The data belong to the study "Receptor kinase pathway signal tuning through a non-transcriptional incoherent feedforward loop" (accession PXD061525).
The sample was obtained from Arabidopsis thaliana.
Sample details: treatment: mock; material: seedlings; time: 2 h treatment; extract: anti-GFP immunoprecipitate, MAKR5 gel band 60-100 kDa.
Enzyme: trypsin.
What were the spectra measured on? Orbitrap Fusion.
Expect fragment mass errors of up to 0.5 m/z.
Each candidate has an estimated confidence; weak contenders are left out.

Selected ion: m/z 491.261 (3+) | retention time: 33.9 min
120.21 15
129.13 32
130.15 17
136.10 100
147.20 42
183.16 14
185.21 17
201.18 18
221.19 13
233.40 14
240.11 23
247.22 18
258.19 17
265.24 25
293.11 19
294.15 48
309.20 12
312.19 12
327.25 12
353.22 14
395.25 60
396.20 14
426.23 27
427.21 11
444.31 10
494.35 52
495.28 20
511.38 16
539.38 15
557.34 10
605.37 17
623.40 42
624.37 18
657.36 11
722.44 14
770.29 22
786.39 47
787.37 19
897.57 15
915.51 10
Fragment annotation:
120.21 imm(F)
129.13 y1-H2O
136.10 imm(Y)
147.20 y1
240.11 b2-H2O
258.19 b2
294.15 y2
312.19 y5^2
327.25 b3-H2O
395.25 y3
396.20 y3 M+1
426.23 b4-H2O
444.31 b4
494.35 y4
495.28 y4 M+1
539.38 b5-H2O or b9^2
557.34 b5
605.37 y5-H2O
623.40 y5
624.37 y5 M+1
786.39 y6
787.37 y6 M+1
915.51 y7
Likeliest peptide: EKSVLEYEVTFK (confidence 0.99)
Molecular formula: C68H106N14O22
Intensity explained: 71%
Measured neutral mass: 1470.761 Da